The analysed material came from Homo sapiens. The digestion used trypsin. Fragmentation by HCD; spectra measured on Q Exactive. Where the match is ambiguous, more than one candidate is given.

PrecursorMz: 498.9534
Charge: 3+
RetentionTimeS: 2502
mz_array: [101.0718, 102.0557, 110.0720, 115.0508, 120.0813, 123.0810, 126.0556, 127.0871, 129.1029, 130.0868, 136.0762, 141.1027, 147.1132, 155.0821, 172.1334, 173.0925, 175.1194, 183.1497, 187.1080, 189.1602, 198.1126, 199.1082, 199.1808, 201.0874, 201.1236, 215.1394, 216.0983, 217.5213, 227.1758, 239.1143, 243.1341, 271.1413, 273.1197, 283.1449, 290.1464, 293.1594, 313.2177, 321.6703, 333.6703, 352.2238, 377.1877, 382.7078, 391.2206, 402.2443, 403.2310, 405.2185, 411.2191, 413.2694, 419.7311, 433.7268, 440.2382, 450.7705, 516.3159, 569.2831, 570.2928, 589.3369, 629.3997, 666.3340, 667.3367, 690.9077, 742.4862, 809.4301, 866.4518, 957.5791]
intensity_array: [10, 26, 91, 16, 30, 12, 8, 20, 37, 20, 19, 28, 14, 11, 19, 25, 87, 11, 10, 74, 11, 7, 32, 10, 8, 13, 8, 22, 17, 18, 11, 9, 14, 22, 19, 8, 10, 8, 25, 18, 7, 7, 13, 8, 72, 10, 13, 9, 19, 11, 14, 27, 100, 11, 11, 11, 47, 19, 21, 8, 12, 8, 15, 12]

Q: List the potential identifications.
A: GK(gg)THSQLLIIDR [confident, 99%]

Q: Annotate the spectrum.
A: y4 516.3159, imm(H) 110.0720, y1 175.1194, y3 403.2310, y5 629.3997, y2 290.1464, b7 866.4518, y2-NH3 273.1197, y6 742.4862, y8 957.5791, y10-H2O++ 589.3369, b7++ 433.7268, imm(Q) 101.0718, b6++ 377.1877